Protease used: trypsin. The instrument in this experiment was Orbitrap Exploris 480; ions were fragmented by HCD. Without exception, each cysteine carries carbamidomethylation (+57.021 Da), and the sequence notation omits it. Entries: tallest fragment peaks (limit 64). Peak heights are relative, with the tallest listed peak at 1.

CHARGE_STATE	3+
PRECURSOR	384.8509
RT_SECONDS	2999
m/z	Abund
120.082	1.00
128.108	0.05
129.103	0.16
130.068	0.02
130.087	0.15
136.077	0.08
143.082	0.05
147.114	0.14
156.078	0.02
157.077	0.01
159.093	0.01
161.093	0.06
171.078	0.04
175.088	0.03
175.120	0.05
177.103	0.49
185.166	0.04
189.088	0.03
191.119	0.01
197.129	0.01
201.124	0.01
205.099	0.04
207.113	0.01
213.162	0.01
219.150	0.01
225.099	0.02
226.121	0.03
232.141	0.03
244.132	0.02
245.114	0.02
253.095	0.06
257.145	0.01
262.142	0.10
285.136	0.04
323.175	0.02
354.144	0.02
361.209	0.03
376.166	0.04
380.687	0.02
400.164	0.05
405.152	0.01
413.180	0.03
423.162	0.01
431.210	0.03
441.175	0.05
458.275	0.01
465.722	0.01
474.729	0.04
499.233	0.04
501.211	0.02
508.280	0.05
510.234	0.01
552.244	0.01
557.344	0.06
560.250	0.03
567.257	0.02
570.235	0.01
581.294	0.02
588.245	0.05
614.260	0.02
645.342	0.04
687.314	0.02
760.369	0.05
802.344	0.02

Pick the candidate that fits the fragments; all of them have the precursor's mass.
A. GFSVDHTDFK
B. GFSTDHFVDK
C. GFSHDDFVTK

B; GFSTDHFVDK.

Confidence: secure
Peak assignments: 147.114 is y1, 262.142 is y2, 361.209 is y3, 508.280 is y4, 645.342 is y5, 323.175 is y5++, 760.369 is y6, 380.687 is y6++, 431.210 is y7++, 474.729 is y8++, 205.099 is b2, 129.103 is y1-H2O, 130.087 is y1-NH3, 244.132 is y2-H2O, 245.114 is y2-NH3, 465.722 is y8-H2O++, 177.103 is a2, 161.093 is internal ST-CO, 171.078 is internal ST-H2O, 189.088 is internal ST, 225.099 is internal DH-CO, 253.095 is internal DH, 285.136 is internal HF, 354.144 is internal TDH, 400.164 is internal DHF, 441.175 is internal STDH, 499.233 is internal DHFV, 501.211 is internal TDHF, 120.082 is immonium F